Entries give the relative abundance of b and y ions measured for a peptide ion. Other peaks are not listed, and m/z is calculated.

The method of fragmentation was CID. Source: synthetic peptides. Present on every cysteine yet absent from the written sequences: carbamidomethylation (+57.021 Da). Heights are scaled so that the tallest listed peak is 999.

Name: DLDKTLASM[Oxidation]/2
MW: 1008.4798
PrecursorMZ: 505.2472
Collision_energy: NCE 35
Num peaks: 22
166.053 172 y1
229.118 324 b2
253.085 401 y2
287.148 24 b5^2
324.122 353 y3
333.678 37 y6^2
343.690 35 b6^2
344.145 114 b3
379.208 34 b7^2
391.192 109 y7^2
422.724 27 b8^2
437.206 91 y4
447.734 190 y8^2
472.240 179 b4
538.254 157 y5
573.288 235 b5
666.349 173 y6
686.372 496 b6
757.409 681 b7
781.376 999 y7
844.441 246 b8
894.460 5 y8

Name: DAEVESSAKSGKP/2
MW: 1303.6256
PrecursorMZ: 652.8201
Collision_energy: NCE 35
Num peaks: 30
187.071 100 b2
244.166 39 y2
294.179 2 y6^2
301.187 35 y3
316.114 999 b3
381.211 20 y8^2
388.219 212 y4
415.182 474 b4
459.214 1 b9^2
495.267 349 y10^2
516.314 232 y5
531.241 25 b11^2
544.225 375 b5
559.788 731 y11^2
587.351 200 y6
595.288 687 b12^2
595.307 687 y12^2
631.257 322 b6
674.383 204 y7
718.289 106 b7
761.415 650 y8
789.326 223 b8
890.458 901 y9
917.421 66 b9
989.526 291 y10
1004.453 281 b10
1061.475 400 b11
1118.569 31 y11
1189.570 939 b12
1189.606 939 y12

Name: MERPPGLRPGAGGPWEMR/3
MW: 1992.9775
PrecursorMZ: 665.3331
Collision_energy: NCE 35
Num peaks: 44
209.099 1 b3^2
218.105 1 y3^2
261.090 13 b2
306.152 241 b5^2
306.159 241 y2
311.144 3 y4^2
359.671 7 y5^2
388.181 1 y6^2
391.205 4 b7^2
417.191 130 b3
435.202 7 y3
452.211 3 y8^2
469.255 95 b8^2
480.721 6 y9^2
514.244 5 b4
529.248 57 y10^2
546.293 6 b10^2
581.811 10 b11^2
607.298 7 y11^2
610.322 22 b12^2
611.297 8 b5
621.281 28 y4
638.833 37 b13^2
668.318 5 b6
687.359 14 b14^2
692.351 22 y13^2
718.334 19 y5
740.878 57 y14^2
775.356 14 y6
780.399 206 b15^2
781.403 104 b7
789.404 713 y15^2
832.377 85 y7
844.920 999 b16^2
867.454 3 y16^2
903.414 23 y8
910.440 118 b17^2
937.504 14 b8
960.436 19 y9
1057.488 127 y10
1162.615 1 b11
1276.658 1 b13
1326.674 1 y12
1383.695 1 y13